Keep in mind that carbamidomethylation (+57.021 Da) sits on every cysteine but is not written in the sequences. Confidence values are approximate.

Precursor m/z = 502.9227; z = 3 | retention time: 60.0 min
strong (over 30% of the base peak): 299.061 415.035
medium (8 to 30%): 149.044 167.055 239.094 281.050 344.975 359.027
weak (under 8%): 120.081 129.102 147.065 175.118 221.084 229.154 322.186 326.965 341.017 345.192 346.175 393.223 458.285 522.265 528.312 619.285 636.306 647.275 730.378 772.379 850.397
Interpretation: no peptide assigned
Precursor neutral mass: 1505.746 Da

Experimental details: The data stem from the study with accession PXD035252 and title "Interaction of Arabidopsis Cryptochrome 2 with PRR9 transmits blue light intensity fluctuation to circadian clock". Sample source (organism): Arabidopsis thaliana. Two-week-old PRR9:PRR9-GFP seedlings, 5 h blue light; GFP-Trap immunoprecipitation, on-bead trypsin digestion; 20 cm EASY-Spray C18 nanoLC, 75 min gradient; Orbitrap Fusion Lumos DDA with HCD; Proteome Discoverer 2.4 with phosphorylation as variable modification. Sample conditions: genotype: PRR9:PRR9-GFP transgenic; material: seedlings; treatment: blue light 40 µmol m-2 s-1; time: 5 h blue light from ZT0 (ZT5); medium: MS medium with 3% sucrose; extract: GFP-Trap immunoprecipitation of PRR9-GFP, on-bead trypsin digest. The proteins had been digested by trypsin. Note that the data were acquired on Orbitrap Fusion Lumos with HCD fragmentation.